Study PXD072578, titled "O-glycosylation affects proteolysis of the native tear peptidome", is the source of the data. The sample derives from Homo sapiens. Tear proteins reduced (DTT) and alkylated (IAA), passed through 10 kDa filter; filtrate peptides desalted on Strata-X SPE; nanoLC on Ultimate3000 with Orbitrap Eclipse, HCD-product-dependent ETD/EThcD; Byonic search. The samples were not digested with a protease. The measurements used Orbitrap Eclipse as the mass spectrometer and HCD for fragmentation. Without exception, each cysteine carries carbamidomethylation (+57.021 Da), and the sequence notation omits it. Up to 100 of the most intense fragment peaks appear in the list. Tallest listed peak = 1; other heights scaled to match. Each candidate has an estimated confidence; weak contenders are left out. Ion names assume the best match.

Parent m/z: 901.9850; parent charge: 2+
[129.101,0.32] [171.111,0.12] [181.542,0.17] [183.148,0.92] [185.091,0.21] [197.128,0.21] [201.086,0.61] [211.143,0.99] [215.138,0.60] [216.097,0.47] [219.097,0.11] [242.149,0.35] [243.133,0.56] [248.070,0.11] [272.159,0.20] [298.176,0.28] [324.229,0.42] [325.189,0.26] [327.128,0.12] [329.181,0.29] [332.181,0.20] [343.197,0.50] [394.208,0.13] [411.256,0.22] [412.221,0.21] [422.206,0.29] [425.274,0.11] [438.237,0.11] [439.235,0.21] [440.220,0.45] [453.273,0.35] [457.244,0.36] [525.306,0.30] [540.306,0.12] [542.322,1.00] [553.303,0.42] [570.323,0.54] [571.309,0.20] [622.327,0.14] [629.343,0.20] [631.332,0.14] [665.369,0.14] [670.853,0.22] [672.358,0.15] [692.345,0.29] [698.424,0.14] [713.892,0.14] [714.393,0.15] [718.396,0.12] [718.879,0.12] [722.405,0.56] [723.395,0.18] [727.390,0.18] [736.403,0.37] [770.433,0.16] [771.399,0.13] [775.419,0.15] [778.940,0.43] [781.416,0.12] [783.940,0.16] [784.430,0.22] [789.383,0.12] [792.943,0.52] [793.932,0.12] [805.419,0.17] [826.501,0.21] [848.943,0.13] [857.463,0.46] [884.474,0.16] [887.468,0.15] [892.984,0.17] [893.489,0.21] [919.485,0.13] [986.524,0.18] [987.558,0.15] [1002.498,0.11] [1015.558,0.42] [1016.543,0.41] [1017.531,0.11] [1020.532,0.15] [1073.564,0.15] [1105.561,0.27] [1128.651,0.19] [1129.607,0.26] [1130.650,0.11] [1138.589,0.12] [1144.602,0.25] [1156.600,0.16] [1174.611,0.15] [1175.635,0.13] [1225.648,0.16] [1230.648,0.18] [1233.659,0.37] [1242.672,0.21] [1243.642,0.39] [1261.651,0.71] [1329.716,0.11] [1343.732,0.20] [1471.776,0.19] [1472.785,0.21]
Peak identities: y2 +EA (219.097), y3 +L (332.181), y5 +PL (542.322), y6 +S (629.343), y10 (1105.561), y11 +K (1233.659), y14²⁺ +TNL (781.416), b3 +AGI (242.149), b4 +T (343.197), b5 +N (457.244), b6 +L (570.323), b7 +K (698.424), b8 +K (826.501), b10 +CS (1073.564), b11 +T (1174.611), b12 +S (1261.651), b12²⁺ (631.332), b14 +PL (1471.776), b14²⁺ (736.403), b15²⁺ +L (792.943), b16²⁺ +E (857.463), y2-H2O (201.086), y12-NH3 (1329.716), y12-NH3²⁺ (665.369), b4-H2O (325.189), b5-H2O (439.235), b5-NH3 (440.220), b6-NH3 (553.303), b11-H2O (1156.600), b12-H2O (1243.642), b12-H2O²⁺ (622.327), b13-H2O²⁺ (670.853), b14-H2O²⁺ (727.390), b15-H2O²⁺ (783.940), b15-NH3²⁺ (784.430), b16-NH3²⁺ (848.943), parent-H2O²⁺ (892.984), parent-NH3²⁺ (893.489), internal GI (171.111), internal PL-CO (183.148), internal SP (185.091), internal IT-H2O (197.128), internal PL (211.143), internal IT (215.138), internal TN (216.097), internal LE (243.133), internal CS (248.070), internal GIT (272.159), internal SPL (298.176), internal PLL (324.229), internal ITN (329.181), internal PLLE (453.273), b14+i (1472.785)
First choice: AGITNLKKCSTSPLLEA (prob. 99%)
Mods: only the fixed ones | Formula: C77H135N21O26S | Precursor error: -3.0 ppm | Matched intensity: 66% | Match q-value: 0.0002 | Source protein: Lactotransferrin (LTF, P02788) | Location: 688-704 | Species: Homo sapiens | Observed mass: 1801.955 Da | Residues whose order the peaks leave open: A1-I3, C9-S10, P13-L14